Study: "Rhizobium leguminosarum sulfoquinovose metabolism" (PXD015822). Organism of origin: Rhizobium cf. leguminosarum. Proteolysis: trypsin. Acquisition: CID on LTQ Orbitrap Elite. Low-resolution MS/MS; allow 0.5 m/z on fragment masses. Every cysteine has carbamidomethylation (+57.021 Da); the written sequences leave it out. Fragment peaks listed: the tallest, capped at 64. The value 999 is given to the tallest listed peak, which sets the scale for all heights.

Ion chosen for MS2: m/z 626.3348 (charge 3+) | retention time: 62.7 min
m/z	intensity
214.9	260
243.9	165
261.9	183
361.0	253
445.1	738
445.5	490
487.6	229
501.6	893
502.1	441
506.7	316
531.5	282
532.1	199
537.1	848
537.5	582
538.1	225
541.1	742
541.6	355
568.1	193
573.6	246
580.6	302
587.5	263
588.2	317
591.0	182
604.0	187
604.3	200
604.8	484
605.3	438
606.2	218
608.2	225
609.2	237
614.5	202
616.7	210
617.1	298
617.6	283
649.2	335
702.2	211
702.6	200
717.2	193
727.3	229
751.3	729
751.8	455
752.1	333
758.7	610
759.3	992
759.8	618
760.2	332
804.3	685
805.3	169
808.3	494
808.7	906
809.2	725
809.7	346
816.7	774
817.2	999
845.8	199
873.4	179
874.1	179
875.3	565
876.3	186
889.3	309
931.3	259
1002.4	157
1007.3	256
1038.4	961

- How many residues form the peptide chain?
  16 residues in total.

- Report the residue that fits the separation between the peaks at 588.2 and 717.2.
  Between the peaks lies a gap of 129.0, matching glutamate (E), for which the residue mass is 129.0.

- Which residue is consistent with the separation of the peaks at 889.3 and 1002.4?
  Here the gap is 113.1, a match for leucine or isoleucine (L/I) with its residue mass of 113.1.

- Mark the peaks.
  261.9 y2, 361.0 y3, 445.5 b7(2+), 501.6 b8(2+), 537.5 b9(2+) or y14(3+), 580.6 b10(2+), 588.2 y5, 702.2 b12(2+), 717.2 y6, 758.7 b13(2+), 804.3 y7, 805.3 y7 13C, 808.7 b14(2+), 875.3 y8, 876.3 y8 13C, 889.3 b7, 1002.4 b8

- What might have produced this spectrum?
  [-17.0265]-QRHEIELIASENIVSR
Probability: 0.98

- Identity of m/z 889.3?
  m/z 889.3 is due to b7, that is, the first 7 residues (QRHEIEL), charge 1+.

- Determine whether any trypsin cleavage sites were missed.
  Uncut after R2; total 1.